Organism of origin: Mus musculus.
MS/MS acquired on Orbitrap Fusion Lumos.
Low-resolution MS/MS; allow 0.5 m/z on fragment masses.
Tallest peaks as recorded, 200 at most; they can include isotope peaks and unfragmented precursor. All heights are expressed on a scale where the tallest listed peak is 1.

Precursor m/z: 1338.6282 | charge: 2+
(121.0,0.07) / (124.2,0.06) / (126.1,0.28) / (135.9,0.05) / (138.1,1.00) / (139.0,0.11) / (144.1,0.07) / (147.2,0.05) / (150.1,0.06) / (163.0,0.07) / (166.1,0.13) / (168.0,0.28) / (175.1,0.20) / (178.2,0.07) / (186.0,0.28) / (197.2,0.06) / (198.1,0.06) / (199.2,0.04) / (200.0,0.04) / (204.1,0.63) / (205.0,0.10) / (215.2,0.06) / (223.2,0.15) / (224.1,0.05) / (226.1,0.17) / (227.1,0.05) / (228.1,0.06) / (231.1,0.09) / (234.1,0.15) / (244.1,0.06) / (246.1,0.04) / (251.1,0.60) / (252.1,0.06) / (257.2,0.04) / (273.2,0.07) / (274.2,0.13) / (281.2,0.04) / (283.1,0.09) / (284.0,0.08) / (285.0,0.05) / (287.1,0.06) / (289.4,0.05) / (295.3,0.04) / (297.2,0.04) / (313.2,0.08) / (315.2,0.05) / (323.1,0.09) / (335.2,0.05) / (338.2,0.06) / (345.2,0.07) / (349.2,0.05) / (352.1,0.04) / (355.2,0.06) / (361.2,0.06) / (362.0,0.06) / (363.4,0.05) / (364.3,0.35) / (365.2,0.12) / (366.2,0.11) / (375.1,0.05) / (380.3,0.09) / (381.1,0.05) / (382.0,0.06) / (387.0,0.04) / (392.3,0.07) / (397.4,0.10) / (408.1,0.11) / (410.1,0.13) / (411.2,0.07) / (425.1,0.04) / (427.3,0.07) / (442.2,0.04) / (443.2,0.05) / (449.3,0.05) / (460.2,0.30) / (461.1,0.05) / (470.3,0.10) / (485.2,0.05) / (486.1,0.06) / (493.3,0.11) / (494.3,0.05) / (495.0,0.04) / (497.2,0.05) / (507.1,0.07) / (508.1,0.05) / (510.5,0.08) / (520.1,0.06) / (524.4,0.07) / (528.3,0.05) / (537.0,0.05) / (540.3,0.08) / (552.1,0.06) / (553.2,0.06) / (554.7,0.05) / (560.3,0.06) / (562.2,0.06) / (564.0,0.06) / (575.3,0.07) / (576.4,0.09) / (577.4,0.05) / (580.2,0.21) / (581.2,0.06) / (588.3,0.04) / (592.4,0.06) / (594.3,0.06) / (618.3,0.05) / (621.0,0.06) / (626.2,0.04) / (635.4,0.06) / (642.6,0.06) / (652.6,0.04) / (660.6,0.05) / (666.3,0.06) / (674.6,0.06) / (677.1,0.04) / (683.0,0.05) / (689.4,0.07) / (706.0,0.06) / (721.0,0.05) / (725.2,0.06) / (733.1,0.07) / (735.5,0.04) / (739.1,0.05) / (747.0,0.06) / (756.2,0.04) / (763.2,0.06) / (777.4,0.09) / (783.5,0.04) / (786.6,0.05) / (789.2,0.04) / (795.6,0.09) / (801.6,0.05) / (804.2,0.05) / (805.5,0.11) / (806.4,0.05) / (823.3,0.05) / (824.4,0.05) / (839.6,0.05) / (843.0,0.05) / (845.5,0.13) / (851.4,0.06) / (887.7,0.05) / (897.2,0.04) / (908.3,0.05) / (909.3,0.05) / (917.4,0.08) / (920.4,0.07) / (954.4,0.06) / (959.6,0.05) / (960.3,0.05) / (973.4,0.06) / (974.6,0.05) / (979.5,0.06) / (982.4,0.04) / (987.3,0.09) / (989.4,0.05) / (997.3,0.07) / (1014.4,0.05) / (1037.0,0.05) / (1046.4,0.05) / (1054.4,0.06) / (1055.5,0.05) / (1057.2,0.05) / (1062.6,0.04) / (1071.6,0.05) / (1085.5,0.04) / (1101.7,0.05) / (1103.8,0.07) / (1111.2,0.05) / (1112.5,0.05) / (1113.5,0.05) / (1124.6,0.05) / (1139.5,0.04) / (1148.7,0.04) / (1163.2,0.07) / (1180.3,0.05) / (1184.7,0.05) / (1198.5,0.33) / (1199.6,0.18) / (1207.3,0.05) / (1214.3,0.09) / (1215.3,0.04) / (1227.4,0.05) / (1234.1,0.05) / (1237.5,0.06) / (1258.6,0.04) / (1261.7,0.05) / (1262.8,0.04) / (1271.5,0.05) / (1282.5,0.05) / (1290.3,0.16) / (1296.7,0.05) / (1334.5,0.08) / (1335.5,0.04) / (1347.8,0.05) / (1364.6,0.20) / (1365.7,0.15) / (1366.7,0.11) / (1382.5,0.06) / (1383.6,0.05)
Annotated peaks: y1 = 175.1; y2 = 361.2; y3 = 460.2; y4 = 575.3; y7 = 845.5; y9 = 973.4; y11 = 1198.5; b2 = 251.1; b3 = 364.3; b4 = 493.3; b5 = 580.2; b7 = 805.5; y3-NH3 = 443.2; y13-H2O = 1364.6; y15-H2O++ = 795.6; b2-NH3 = 234.1; b5-H2O = 562.2; a2 = 223.2; a7 = 777.4; b3 iso1 = 365.2; y3 iso1 = 461.1; b4 iso1 = 494.3; b5 iso1 = 581.2; b7 iso1 = 806.4; y11 iso1 = 1199.6
Top candidate: LHLESPQPS[+79.9663]PQPSPQGAGNVDVWR
Confidence: low, 60%
Close rivals: LHLESPQPSPQPS[+79.9663]PQGAGNVDVWR - very low, 35%
Too few site-determining ions to place the modification firmly.
From protein: Cdc42 effector protein 2 (Cdc42ep2, Q8JZX9)
Observed mass: 2675.242 Da